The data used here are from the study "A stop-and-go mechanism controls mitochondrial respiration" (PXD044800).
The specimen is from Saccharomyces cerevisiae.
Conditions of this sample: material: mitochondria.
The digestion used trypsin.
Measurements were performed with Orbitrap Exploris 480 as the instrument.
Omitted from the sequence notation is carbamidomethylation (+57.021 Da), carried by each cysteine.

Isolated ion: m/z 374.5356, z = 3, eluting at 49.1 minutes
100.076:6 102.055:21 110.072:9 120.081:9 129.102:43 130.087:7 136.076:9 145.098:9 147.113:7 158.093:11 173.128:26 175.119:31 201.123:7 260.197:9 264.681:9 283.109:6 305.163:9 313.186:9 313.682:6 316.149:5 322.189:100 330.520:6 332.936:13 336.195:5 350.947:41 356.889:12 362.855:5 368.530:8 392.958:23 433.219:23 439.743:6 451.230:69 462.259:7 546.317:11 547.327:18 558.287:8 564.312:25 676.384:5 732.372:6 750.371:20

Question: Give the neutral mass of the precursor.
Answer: 1120.585 Da; that is (m/z − 1.00728) times 3.

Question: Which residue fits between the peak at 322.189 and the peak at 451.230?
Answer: Observed difference: 129.041. Matching residue: glutamate (E). Residue mass: 129.043.

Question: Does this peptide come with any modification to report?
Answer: No modification to report.

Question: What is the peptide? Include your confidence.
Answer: DKKGELEFR (confidence 99%)

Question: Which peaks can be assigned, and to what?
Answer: {"y2": 322.189, "y3": 451.230, "y1": 175.119, "y4": 564.312, "y3-H2O": 433.219, "immonium E": 102.055, "y6": 750.371, "y1-NH3": 158.093, "immonium F": 120.081, "y2-NH3": 305.163, "b5": 558.287, "precursor-H2O 3+": 368.530, "y6-H2O": 732.372, "y7 2+": 439.743, "b6 2+": 336.195}

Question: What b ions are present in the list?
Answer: b5 and b6.

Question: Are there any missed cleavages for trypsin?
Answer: The number of missed sites is 2: after K2 and K3.

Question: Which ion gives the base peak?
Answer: Ion y2 is the peak at m/z 322.189: the last 2 residues (FR), charge 1+.